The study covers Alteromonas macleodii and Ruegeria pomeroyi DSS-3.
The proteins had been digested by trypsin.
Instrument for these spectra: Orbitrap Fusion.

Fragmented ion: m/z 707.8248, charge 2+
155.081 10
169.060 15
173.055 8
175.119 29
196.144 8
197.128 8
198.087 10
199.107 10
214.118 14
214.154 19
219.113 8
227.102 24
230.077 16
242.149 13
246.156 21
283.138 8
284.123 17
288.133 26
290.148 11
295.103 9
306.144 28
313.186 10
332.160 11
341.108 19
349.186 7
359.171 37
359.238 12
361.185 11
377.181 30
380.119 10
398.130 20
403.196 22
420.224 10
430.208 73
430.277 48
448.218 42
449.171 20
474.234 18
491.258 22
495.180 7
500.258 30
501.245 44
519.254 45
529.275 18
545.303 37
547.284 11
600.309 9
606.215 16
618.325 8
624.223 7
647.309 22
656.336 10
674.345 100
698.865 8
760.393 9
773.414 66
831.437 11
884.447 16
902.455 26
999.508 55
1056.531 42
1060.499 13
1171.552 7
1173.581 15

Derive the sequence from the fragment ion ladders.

Neutral mass 1413.635 Da (precursor m/z 707.8248, 2+).

y-ion ladder, read starting at the C-terminus, from H2O plus a proton (19.018):
y1 175.119: +156.101 = R
y2 246.156: +71.037 = A
y3 359.238: +113.082 = L/I
y4 430.277: +71.039 = A
y5 545.303: +115.026 = D
y6 674.345: +129.042 = E
y7 773.414: +99.069 = V
y8 902.455: +129.041 = E
y9 999.508: +97.053 = P
y10 1056.531: +57.023 = G
y11 1171.552: +115.021 = D
Last y -> MH+ (whole peptide): 243.09 = perhaps D + Q, or E + N, or G + W (order unknown)

Combined: (243.09 Da)DGPEVEDALAR. These steps give only the mass of each gap. Mass does not tell L from I, so L stands for either.

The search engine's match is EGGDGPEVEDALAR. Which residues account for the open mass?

EGG accounts for the 243.09 gap (calc. 243.086).
The peptide's calculated mass is 1413.637 Da.

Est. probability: 99%
Interpreted peaks: 155.081 -> internal GP; 169.060 -> b2-H2O; 173.055 -> internal GD; 175.119 -> y1; 199.107 -> internal PE-CO; 227.102 -> internal PE; 230.077 -> internal GGD; 246.156 -> y2; 284.123 -> internal GPE; 341.108 -> b4-H2O; 359.238 -> y3; 398.130 -> b5-H2O; 430.277 -> y4; 495.180 -> b6-H2O; 500.258 -> y9^2+; 545.303 -> y5; 624.223 -> b7-H2O; 656.336 -> y6-H2O; 674.345 -> y6; 773.414 -> y7; 884.447 -> y8-H2O; 902.455 -> y8; 999.508 -> y9; 1056.531 -> y10; 1171.552 -> y11